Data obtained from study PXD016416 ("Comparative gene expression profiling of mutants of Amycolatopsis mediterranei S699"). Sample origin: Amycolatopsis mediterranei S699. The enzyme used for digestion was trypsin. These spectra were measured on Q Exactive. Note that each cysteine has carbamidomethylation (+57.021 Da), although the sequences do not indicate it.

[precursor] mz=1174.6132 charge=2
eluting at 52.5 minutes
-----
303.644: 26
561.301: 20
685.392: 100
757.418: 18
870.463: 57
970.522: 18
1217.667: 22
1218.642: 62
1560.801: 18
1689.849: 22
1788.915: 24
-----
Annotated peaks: 685.392 y6, 870.463 y8, 1217.667 y11, 561.301 b6
Candidate peptides:
1. GVFTGVVEDQVTFVNAPQLAEK (60%)